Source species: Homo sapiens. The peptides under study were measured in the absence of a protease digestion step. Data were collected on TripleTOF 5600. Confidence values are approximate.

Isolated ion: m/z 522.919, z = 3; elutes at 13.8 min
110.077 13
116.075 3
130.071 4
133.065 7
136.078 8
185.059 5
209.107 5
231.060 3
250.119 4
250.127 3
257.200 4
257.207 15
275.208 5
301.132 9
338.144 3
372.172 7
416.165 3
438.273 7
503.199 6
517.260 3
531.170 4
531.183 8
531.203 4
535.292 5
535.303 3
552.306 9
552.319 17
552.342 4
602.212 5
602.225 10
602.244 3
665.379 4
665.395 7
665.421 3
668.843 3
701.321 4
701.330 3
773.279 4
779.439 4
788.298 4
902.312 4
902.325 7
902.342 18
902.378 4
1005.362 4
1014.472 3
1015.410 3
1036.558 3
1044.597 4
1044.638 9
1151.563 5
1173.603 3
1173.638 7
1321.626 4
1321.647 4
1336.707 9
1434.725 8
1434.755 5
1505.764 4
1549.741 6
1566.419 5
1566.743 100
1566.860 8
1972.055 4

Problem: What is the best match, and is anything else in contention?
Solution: DDYHAWNINYKK [high, 99%]

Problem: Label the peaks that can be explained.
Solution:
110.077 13 none
116.075 3 none
130.071 4 none
133.065 7 none
136.078 8 Y immonium
185.059 5 none
209.107 5 none
231.060 3 b2
250.119 4 none
250.127 3 none
257.200 4 y2-H2O
257.207 15 none
275.208 5 y2
301.132 9 none
338.144 3 none
372.172 7 int YHA
416.165 3 none
438.273 7 y3
503.199 6 none
517.260 3 none
531.170 4 none
531.183 8 b4
531.203 4 none
535.292 5 y4-NH3
535.303 3 none
552.306 9 none
552.319 17 y4
552.342 4 none
602.212 5 none
602.225 10 b5
602.244 3 none
665.379 4 none
665.395 7 y5
665.421 3 none
668.843 3 y10²⁺
701.321 4 none
701.330 3 none
773.279 4 none
779.439 4 y6
788.298 4 b6
902.312 4 none
902.325 7 none
902.342 18 b7
902.378 4 none
1005.362 4 none
1014.472 3 none
1015.410 3 b8
1036.558 3 y8
1044.597 4 none
1044.638 9 none
1151.563 5 none
1173.603 3 y9
1173.638 7 none
1321.626 4 none
1321.647 4 none
1336.707 9 y10
1434.725 8 none
1434.755 5 none
1505.764 4 none
1549.741 6 none
1566.419 5 none
1566.743 100 prec
1566.860 8 none
1972.055 4 none

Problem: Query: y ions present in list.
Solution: y2, y3, y4, y5, y6, y8, y9 and y10.